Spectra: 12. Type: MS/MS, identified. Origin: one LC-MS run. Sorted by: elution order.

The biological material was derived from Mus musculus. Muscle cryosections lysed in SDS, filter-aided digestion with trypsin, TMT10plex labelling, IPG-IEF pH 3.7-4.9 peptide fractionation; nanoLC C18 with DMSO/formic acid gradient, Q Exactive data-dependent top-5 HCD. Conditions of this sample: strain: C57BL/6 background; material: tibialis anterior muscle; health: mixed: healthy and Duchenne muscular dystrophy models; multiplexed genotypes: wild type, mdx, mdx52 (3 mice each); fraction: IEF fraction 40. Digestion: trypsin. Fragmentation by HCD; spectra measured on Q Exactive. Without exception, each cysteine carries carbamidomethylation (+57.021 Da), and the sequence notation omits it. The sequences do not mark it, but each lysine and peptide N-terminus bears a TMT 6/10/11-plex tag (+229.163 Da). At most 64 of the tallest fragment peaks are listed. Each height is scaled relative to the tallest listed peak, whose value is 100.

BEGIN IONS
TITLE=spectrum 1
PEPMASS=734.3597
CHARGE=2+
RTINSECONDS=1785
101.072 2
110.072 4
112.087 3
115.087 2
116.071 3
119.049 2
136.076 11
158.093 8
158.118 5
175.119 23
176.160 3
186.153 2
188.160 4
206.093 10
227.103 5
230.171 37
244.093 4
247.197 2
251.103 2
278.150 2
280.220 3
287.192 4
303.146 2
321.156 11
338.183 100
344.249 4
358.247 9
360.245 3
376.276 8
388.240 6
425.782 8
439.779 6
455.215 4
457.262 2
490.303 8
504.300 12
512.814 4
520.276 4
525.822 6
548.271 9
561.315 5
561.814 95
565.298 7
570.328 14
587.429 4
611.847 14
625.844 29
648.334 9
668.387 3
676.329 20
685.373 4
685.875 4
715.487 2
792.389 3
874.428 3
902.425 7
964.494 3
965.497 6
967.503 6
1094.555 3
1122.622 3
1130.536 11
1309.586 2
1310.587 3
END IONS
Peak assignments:
- y1+ +R, 175.119
- y2+ +Y, 338.183
- y6+, 792.389
- b1+ +G, 287.192
- b2+ +T, 388.240
- b3+ +C, 548.271
- b4+ +Q, 676.329
- b6+ +PE, 902.425
- b8+ +LD, 1130.536
- y1-NH3+, 158.093
- y2-NH3+, 321.156
- a2+, 360.245
- a3+, 520.276
- a4+, 648.334
- a6+, 874.428
- internal PELD, 455.215
- Q immonium, 101.072
- R-NH3 immonium, 112.087
- Y immonium, 136.076
- whole tag, 230.171
Peptide: GTCQPELDYR [0.99]
Precursor error: +1.5 ppm
Cleavages seen: 7 of 9

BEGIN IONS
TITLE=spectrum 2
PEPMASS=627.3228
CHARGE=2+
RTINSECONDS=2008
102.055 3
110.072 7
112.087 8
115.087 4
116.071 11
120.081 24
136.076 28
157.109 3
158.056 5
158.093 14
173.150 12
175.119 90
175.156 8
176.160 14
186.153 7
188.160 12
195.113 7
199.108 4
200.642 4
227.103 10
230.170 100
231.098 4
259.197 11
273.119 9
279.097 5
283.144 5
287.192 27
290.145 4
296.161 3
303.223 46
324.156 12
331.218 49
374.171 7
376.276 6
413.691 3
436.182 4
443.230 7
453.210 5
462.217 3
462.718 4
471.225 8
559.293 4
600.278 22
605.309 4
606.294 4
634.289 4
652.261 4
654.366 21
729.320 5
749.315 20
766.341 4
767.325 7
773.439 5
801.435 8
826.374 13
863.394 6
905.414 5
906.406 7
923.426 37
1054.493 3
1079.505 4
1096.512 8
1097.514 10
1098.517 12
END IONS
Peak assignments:
- y1+ +R, 175.119
- y2+ +D, 290.145
- y3+ +Y, 453.210
- y4+ +F, 600.278
- y5+ +E, 729.320
- y6+ +P, 826.374
- y6++, 413.691
- y7+ +P, 923.426
- y7++, 462.217
- b1+ +T, 331.218
- b4+ +PPE, 654.366
- b5+ +F, 801.435
- y1-H2O+, 157.109
- y1-NH3+, 158.093
- y2-NH3+, 273.119
- y3-NH3+, 436.182
- y7-H2O+, 905.414
- y7-NH3+, 906.406
- a1+, 303.223
- a5+, 773.439
- internal PP, 195.113
- internal PE-CO, 199.108
- internal PE, 227.103
- internal YD, 279.097
- internal PPE, 324.156
- internal PEF, 374.171
- internal PPEF, 471.225
- internal PPEFY, 634.289
- internal PEFYD, 652.261
- internal PPEFYD, 749.315
- E immonium, 102.055
- R-NH3 immonium, 112.087
- F immonium, 120.081
- Y immonium, 136.076
- whole tag, 230.170
Peptide: TPPEFYDR [0.99]
Precursor error: +1.6 ppm
Cleavages seen: 7 of 7

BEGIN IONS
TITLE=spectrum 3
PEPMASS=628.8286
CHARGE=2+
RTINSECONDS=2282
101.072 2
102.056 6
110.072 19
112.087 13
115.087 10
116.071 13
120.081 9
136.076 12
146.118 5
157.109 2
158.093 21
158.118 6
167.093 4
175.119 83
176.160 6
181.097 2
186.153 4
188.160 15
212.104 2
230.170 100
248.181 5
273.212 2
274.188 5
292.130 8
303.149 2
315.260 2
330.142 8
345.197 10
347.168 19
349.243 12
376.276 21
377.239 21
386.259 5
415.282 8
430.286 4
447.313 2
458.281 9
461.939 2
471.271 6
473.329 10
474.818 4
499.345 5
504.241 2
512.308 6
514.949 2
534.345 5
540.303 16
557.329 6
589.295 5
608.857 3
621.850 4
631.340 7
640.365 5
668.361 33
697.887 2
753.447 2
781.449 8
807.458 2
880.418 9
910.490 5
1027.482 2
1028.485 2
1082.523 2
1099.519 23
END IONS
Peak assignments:
- y1+ +R, 175.119
- y3+ +GD, 347.168
- y5+ +IE, 589.295
- y7+ +YQ, 880.418
- b1+ +F, 377.239
- b2+ +Y, 540.303
- b3+ +Q, 668.361
- b4+ +I, 781.449
- b5+ +E, 910.490
- y1-H2O+, 157.109
- y1-NH3+, 158.093
- y3-NH3+, 330.142
- a1+, 349.243
- a2+, 512.308
- a3+, 640.365
- a4+, 753.447
- internal YQ, 292.130
- Q immonium, 101.072
- E immonium, 102.056
- R-NH3 immonium, 112.087
- F immonium, 120.081
- Y immonium, 136.076
- whole tag, 230.170
Peptide: FYQIEGDR [0.98]
Precursor error: +2.1 ppm
Cleavages seen: 6 of 7

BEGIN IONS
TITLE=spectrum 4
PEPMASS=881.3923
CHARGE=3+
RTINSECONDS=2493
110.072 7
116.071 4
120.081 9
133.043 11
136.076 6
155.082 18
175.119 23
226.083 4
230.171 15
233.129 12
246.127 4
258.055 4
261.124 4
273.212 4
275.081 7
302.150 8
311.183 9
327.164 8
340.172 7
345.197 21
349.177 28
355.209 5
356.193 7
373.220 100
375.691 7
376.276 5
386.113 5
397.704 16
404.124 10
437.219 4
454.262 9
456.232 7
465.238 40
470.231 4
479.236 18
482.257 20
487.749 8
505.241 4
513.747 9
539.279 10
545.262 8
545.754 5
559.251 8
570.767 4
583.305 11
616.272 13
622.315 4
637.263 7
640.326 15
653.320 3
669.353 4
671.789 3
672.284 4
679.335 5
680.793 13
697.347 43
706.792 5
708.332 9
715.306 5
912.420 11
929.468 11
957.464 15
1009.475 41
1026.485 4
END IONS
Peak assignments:
- y1+ +R, 175.119
- y3+ +PT, 373.220
- y6+ +YGD, 708.332
- y8+ +GF, 912.420
- y9+ +P, 1009.475
- y9++, 505.241
- b1+ +D, 345.197
- b2+ +H, 482.257
- b3+ +T, 583.305
- b4+ +G, 640.326
- b5+ +G, 697.347
- b5++, 349.177
- b6++ +P, 397.704
- b7+ +Y, 957.464
- b7++, 479.236
- b8++ +C, 559.251
- b9++ +N, 616.272
- b10++ +E, 680.793
- y3-H2O+, 355.209
- y3-NH3+, 356.193
- b4-H2O+, 622.315
- b5-H2O+, 679.335
- b5-H2O++, 340.172
- b10-H2O++, 671.789
- b10-NH3++, 672.284
- a2+, 454.262
- a5+, 669.353
- a7+, 929.468
- internal GP, 155.082
- internal PY-CO, 233.129
- internal PY, 261.124
- internal CN, 275.081
- internal PGF, 302.150
- internal CNE-H2O, 386.113
- internal CNE, 404.124
- internal PGFYGD, 637.263
- H immonium, 110.072
- F immonium, 120.081
- C(cam) immonium, 133.043
- Y immonium, 136.076
- whole tag, 230.171
Peptide: DHTGGPYCNECLPGFYGDPTR [0.99]
Precursor error: +0.8 ppm
Cleavages seen: 15 of 20

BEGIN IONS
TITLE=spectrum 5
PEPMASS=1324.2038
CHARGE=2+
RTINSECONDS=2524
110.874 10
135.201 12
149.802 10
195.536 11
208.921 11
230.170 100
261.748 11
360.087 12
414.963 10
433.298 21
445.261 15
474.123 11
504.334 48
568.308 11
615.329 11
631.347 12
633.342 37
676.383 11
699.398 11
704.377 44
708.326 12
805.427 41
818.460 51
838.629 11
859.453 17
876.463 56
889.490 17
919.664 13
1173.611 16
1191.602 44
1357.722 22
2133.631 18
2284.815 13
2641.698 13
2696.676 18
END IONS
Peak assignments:
- y2+ +GK, 433.298
- y3+ +A, 504.334
- y7+, 818.460
- y8+ +A, 889.490
- y13+, 1357.722
- b3+ +SGA, 445.261
- b5+ +ST, 633.342
- b6+ +A, 704.377
- b7+ +T, 805.427
- b8+ +A, 876.463
- b11+ +VTD, 1191.602
- b5-H2O+, 615.329
- a6+, 676.383
- whole tag, 230.170
Peptide: SGASTATAVTDVPSGNLAGAGEAGK [0.90]
Precursor error: +2.4 ppm
Cleavages seen: 11 of 24

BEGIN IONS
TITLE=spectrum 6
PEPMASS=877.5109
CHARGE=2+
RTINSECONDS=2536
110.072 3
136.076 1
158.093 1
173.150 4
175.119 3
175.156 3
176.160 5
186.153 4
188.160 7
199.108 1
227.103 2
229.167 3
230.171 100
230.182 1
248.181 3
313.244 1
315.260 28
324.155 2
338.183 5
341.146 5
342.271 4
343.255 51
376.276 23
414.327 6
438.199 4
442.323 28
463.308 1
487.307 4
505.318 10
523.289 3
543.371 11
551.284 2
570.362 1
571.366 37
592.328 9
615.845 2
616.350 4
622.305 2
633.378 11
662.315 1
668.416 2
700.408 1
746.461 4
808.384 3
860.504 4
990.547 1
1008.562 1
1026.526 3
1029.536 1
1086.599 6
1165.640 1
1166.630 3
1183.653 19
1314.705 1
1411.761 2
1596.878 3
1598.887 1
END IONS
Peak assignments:
- y1+ +K, 376.276
- y2+ +E, 505.318
- y3+ +Q, 633.378
- y4+ +I, 746.461
- y5+ +N, 860.504
- y7+ +PE, 1086.599
- y8+ +P, 1183.653
- y8++, 592.328
- y10+ +VE, 1411.761
- b1+ +I, 343.255
- b2+ +V, 442.323
- b3+ +E, 571.366
- b4+ +P, 668.416
- b7+ +PEN, 1008.562
- y2-H2O+, 487.307
- y3-NH3+, 616.350
- y8-H2O+, 1165.640
- y8-NH3+, 1166.630
- b7-H2O+, 990.547
- a1+, 315.260
- a2+, 414.327
- a3+, 543.371
- internal EP-CO, 199.108
- internal EP, 227.103
- internal EPP, 324.155
- internal PEN, 341.146
- internal PPEN, 438.199
- internal PPENI, 551.284
- whole tag, 230.171
Peptide: IVEPPENIQEK [0.99]
Precursor error: +2.6 ppm
Cleavages seen: 9 of 10

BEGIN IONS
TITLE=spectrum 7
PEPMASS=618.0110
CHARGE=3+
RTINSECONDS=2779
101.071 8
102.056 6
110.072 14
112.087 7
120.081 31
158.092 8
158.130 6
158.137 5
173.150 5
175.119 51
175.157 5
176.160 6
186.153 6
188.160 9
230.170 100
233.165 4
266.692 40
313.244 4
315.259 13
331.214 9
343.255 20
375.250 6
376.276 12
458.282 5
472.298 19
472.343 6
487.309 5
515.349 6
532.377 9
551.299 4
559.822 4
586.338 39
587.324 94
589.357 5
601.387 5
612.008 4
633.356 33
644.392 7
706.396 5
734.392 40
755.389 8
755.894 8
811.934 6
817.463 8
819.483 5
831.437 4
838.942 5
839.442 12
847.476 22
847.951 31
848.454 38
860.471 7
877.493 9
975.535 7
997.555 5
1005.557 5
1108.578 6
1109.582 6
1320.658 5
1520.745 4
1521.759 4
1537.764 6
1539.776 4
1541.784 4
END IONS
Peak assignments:
- y1+ +R, 175.119
- y2+ +K, 532.377
- y2++, 266.692
- y3++ +E, 331.214
- y5+ +SE, 877.493
- y6+ +Q, 1005.557
- y7++ +L, 559.822
- y8++ +F, 633.356
- y10++ +ED, 755.389
- b1+ +I, 343.255
- b2+ +E, 472.298
- b3+ +D, 587.324
- b4+ +F, 734.392
- b5+ +L, 847.476
- b6+ +Q, 975.535
- b9+ +SEE, 1320.658
- y1-NH3+, 158.092
- y2-NH3+, 515.349
- y3-NH3+, 644.392
- y5-NH3+, 860.471
- a1+, 315.259
- a4+, 706.396
- a5+, 819.483
- prec-H2O+++, 612.008
- internal EK, 487.309
- Q immonium, 101.071
- E immonium, 102.056
- R-NH3 immonium, 112.087
- F immonium, 120.081
- whole tag, 230.170
- y10++ isotope, 755.894
Peptide: IEDFLQSEEKR [0.99]
Precursor error: -1.7 ppm
Cleavages seen: 9 of 10

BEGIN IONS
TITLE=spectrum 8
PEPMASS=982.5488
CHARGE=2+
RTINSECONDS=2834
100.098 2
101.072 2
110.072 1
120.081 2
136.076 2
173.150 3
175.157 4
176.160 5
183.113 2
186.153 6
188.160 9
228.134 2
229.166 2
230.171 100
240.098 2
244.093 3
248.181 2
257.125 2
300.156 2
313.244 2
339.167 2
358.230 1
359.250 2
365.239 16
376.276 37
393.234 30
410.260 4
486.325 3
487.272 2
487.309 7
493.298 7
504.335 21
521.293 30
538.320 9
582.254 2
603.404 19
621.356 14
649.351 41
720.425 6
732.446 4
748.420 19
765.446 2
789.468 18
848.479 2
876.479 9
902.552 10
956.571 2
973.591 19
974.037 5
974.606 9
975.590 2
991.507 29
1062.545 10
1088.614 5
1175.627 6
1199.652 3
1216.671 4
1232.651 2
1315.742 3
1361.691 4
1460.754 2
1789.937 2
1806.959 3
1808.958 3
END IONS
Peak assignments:
- y1+ +K, 376.276
- y2+ +Q, 504.335
- y3+ +V, 603.404
- y4+ +E, 732.446
- y5+ +G, 789.468
- y6+ +L, 902.552
- y7+ +A, 973.591
- y8+ +D, 1088.614
- y9+ +Q, 1216.671
- y10+ +V, 1315.742
- b1+ +Y, 393.234
- b2+ +Q, 521.293
- b3+ +Q, 649.351
- b4+ +V, 748.420
- b5+ +Q, 876.479
- b6+ +D, 991.507
- b7+ +A, 1062.545
- b8+ +L, 1175.627
- b9+ +G, 1232.651
- b10+ +E, 1361.691
- b11+ +V, 1460.754
- y1-NH3+, 359.250
- y2-H2O+, 486.325
- y2-NH3+, 487.309
- y7-NH3+, 956.571
- y9-NH3+, 1199.652
- a1+, 365.239
- a2+, 493.298
- a3+, 621.356
- a4+, 720.425
- a5+, 848.479
- prec-NH3++, 974.037
- internal QV, 228.134
- internal QD, 244.093
- internal QQ, 257.125
- internal DAL, 300.156
- Q immonium, 101.072
- Y immonium, 136.076
- whole tag, 230.171
Peptide: YQQVQDALGEVQK [0.99]
Precursor error: +2.6 ppm
Cleavages seen: 12 of 12

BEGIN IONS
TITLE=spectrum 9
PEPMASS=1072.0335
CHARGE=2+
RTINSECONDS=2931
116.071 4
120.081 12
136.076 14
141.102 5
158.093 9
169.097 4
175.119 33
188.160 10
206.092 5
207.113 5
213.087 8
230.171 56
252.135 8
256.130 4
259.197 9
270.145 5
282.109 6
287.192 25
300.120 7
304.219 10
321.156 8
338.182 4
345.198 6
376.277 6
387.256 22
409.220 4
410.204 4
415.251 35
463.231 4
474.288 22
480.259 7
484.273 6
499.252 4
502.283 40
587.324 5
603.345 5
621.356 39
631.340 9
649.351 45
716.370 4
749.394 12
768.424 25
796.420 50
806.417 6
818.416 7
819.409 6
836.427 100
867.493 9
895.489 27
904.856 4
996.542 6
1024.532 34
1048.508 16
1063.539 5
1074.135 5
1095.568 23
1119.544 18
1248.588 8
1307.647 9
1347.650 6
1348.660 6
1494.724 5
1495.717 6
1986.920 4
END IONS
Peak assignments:
- y1+ +R, 175.119
- y2+ +Y, 338.182
- y3+ +A, 409.220
- y4+ +A, 480.259
- y7+ +PAT, 749.394
- y8+ +S, 836.427
- y10+ +PD, 1048.508
- y11+ +A, 1119.544
- y12+ +E, 1248.588
- y13+ +V, 1347.650
- y14+ +F, 1494.724
- b1+ +G, 287.192
- b2+ +Q, 415.251
- b3+ +S, 502.283
- b4+ +F, 649.351
- b5+ +F, 796.420
- b6+ +V, 895.489
- b7+ +E, 1024.532
- b8+ +A, 1095.568
- b10+ +PD, 1307.647
- y1-NH3+, 158.093
- y2-NH3+, 321.156
- y4-NH3+, 463.231
- y8-H2O+, 818.416
- b3-H2O+, 484.273
- b4-H2O+, 631.340
- a1+, 259.197
- a2+, 387.256
- a3+, 474.288
- a4+, 621.356
- a5+, 768.424
- a6+, 867.493
- a7+, 996.542
- internal AP-CO, 141.102
- internal AP, 169.097
- internal PD, 213.087
- internal PAT-H2O, 252.135
- internal SPA, 256.130
- internal PAT, 270.145
- internal PDS-H2O, 282.109
- internal PDS, 300.120
- F immonium, 120.081
- Y immonium, 136.076
- whole tag, 230.171
- y13+ isotope, 1348.660
- y14+ isotope, 1495.717
Peptide: GQSFFVEAPDSPATAAYR [0.99]
Precursor error: -2.8 ppm
Cleavages seen: 14 of 17

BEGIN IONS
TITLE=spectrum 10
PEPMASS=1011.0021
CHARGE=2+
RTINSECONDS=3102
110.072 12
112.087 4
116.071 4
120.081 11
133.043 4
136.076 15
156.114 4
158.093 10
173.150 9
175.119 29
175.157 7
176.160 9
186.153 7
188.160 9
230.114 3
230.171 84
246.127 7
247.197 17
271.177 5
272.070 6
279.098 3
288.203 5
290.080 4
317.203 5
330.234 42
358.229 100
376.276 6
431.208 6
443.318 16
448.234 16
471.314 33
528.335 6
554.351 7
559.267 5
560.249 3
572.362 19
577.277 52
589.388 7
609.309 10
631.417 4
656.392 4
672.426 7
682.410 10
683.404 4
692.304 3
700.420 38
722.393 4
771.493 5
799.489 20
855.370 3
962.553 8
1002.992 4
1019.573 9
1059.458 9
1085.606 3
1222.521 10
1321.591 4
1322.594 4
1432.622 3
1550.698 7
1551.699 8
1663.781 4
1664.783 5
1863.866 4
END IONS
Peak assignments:
- y1+ +R, 175.119
- y2+ +L, 288.203
- y3+ +C, 448.234
- y4+ +E, 577.277
- y5+ +D, 692.304
- y6+ +Y, 855.370
- y8+ +GF, 1059.458
- y9+ +Y, 1222.521
- y10+ +V, 1321.591
- y12+ +TQ, 1550.698
- y13+ +I, 1663.781
- b1+ +Q, 358.229
- b2+ +I, 471.314
- b3+ +T, 572.362
- b4+ +Q, 700.420
- b5+ +V, 799.489
- b6+ +Y, 962.553
- b7+ +G, 1019.573
- y1-NH3+, 158.093
- y2-NH3+, 271.177
- y3-NH3+, 431.208
- y4-H2O+, 559.267
- y4-NH3+, 560.249
- y11-NH3+, 1432.622
- b3-H2O+, 554.351
- b4-H2O+, 682.410
- a1+, 330.234
- a2+, 443.318
- a4+, 672.426
- a5+, 771.493
- internal TQ, 230.114
- internal EC-H2O, 272.070
- internal YD, 279.098
- internal EC, 290.080
- R-NH3 immonium, 112.087
- F immonium, 120.081
- C(cam) immonium, 133.043
- Y immonium, 136.076
- whole tag, 230.171
- y10+ isotope, 1322.594
- y12+ isotope, 1551.699
- y13+ isotope, 1664.783
Peptide: QITQVYGFYDECLR [0.99]
Precursor error: -1.5 ppm
Cleavages seen: 13 of 13

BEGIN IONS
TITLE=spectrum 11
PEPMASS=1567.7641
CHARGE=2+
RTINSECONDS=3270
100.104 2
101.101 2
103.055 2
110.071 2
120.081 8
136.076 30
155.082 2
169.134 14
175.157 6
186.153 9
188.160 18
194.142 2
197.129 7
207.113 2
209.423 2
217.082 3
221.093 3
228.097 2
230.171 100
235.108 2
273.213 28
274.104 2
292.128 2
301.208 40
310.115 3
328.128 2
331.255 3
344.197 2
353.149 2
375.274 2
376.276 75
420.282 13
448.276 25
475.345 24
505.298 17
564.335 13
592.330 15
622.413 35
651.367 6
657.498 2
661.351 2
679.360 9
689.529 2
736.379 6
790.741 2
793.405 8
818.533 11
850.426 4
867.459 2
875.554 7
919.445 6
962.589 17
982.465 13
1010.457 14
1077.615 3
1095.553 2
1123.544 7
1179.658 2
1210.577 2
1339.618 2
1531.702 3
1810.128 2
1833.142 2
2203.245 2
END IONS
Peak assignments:
- y1+ +K, 376.276
- y2+ +V, 475.345
- y3+ +F, 622.413
- y5+ +PV, 818.533
- y6+ +G, 875.554
- y7+ +S, 962.589
- y8+ +D, 1077.615
- b1+ +A, 301.208
- b2+ +F, 448.276
- b3+ +G, 505.298
- b4+ +S, 592.330
- b5+ +S, 679.360
- b6+ +G, 736.379
- b7+ +G, 793.405
- b8+ +G, 850.426
- b9+ +C, 1010.457
- b10+ +I, 1123.544
- b11+ +S, 1210.577
- b12+ +E, 1339.618
- b5-H2O+, 661.351
- a1+, 273.213
- a2+, 420.282
- a4+, 564.335
- a5+, 651.367
- a9+, 982.465
- a10+, 1095.553
- internal GP, 155.082
- internal PV-CO, 169.134
- internal PV, 197.129
- internal YA-CO, 207.113
- internal SE, 217.082
- internal GY, 221.093
- internal YA, 235.108
- internal SEG, 274.104
- internal FGS, 292.128
- internal PVF, 344.197
- F immonium, 120.081
- Y immonium, 136.076
- whole tag, 230.171
Peptide: AFGSSGGGCISEGYAYYTDSGPVFVK [0.99]
Precursor error: +0.9 ppm
Cleavages seen: 19 of 25

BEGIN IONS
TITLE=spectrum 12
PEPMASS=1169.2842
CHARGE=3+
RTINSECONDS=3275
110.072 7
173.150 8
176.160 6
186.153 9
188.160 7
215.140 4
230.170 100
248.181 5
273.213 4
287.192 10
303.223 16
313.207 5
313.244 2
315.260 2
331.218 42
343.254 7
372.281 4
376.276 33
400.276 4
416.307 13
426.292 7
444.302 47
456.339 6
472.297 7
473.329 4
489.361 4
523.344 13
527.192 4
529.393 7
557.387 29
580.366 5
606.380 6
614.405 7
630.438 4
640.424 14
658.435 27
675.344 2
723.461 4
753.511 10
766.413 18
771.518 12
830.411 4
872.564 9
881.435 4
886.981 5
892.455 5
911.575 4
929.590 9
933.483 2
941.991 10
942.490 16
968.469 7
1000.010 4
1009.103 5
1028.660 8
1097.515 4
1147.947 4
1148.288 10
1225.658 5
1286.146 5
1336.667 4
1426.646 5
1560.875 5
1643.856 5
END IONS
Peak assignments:
- y1+ +K, 376.276
- y2+ +F, 523.344
- y4+ +CM(ox), 830.411
- b1+ +T, 331.218
- b2+ +I, 444.302
- b3+ +L, 557.387
- b4+ +T, 658.435
- b5+ +L, 771.518
- b6+ +T, 872.564
- b7+ +G, 929.590
- b8+ +V, 1028.660
- y3-CH4SO+, 606.380
- y4-CH4SO+, 766.413
- y5-CH4SO+, 881.435
- y6-CH4SO+, 968.469
- y7-CH4SO+, 1097.515
- y10-CH4SO+, 1426.646
- b2-H2O+, 426.292
- b4-H2O+, 640.424
- b5-H2O+, 753.511
- b7-H2O+, 911.575
- a1+, 303.223
- a2+, 416.307
- a3+, 529.393
- a4+, 630.438
- prec-CH4SO+++, 1147.947
- internal LT, 215.140
- whole tag, 230.170
- prec-CH4SO+++ isotope, 1148.288
Peptide: TILTLTGVSSLEDVKSNQESDCM(ox)FK [0.90]
Precursor error: +0.2 ppm
Cleavages seen: 11 of 24